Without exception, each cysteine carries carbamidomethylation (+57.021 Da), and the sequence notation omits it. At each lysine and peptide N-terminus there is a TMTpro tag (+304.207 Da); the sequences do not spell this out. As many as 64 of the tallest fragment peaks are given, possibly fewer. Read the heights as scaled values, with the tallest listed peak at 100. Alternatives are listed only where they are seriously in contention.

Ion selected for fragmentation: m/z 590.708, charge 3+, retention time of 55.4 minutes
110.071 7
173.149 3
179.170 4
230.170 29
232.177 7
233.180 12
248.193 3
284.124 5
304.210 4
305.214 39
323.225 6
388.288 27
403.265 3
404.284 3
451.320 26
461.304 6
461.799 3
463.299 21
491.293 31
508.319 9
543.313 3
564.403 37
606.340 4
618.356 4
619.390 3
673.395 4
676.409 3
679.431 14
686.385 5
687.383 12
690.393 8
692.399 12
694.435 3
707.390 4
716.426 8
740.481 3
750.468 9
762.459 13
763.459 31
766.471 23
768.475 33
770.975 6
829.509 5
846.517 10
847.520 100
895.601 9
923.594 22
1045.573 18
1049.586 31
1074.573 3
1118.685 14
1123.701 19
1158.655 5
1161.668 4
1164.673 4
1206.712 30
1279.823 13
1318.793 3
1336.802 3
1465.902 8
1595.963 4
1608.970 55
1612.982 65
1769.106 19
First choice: WKPADLK [99%]
Modifications: only the fixed ones
Formula: C65[13C]21H139N13[15N]6O19
Monoisotopic mass: 1769.1021 Da
Cleavages seen: 6 of 6
Observed mass: 1769.102 Da
Residues whose order the peaks leave open: none
Annotation: 847.520 [y(5)]; 305.214 [intact tag]; 564.403 [y(2)]; 491.293 [b(1)]; 1206.712 [b(5)]; 451.320 [y(1)]; 923.594 [b(2)]; 463.299 [a(1)]; 679.431 [y(3)]; 1279.823 [y(6)]; 895.601 [a(2)]; 750.468 [y(4)]; 716.426 [KPAD internal]; 284.124 [PAD internal]; 829.509 [y(5)-H2O]

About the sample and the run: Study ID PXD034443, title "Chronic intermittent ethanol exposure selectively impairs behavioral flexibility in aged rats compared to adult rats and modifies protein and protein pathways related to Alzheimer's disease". organism=Rattus norvegicus. Conditions of this sample: material: hippocampus; time: young adult (8 weeks old at start); tmt mix: ethanol gavage and water gavage rats; fraction: 19. Proteolysis was carried out with trypsin. The instrument in this experiment was Q Exactive HF.